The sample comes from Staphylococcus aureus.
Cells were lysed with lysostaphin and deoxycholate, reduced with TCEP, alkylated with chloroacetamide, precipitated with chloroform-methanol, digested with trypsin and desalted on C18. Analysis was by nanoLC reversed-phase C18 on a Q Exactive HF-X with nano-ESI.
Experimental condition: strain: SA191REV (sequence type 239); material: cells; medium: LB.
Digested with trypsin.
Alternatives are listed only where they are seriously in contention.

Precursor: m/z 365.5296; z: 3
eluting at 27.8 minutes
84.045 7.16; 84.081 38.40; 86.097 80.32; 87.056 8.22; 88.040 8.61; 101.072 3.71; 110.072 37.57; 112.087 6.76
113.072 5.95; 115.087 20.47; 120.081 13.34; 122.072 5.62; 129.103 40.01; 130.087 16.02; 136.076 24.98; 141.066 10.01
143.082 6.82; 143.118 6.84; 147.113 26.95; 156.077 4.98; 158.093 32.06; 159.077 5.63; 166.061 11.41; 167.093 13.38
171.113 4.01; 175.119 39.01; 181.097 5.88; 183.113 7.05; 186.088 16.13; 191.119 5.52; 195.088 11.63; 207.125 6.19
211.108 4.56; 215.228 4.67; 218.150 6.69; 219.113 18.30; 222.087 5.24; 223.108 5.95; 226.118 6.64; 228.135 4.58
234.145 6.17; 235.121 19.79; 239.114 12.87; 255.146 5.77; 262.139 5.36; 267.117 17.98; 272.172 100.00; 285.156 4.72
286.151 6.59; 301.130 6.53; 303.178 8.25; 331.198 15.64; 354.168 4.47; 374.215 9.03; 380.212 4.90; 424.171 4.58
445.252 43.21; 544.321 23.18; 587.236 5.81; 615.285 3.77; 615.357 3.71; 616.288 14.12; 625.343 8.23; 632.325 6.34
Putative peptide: THPHYKPSK (0.99)
Molecular formula: C50H75N15O13 | Theoretical neutral mass: 1093.5669 Da | Mass error: +0.1 ppm | Cleavages seen: 5 of 8 | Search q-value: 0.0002 | Neutral mass: 1093.567 Da
Peak identities:
ion	m/z
Imm-K-NH3	84.081
Imm-H	110.072
y1-H2O+	129.103
y1-NH3+	130.087
Imm-Y	136.076
y1+	147.113
y2+	234.145
b2+	239.114
y3+	331.198
y6++	380.212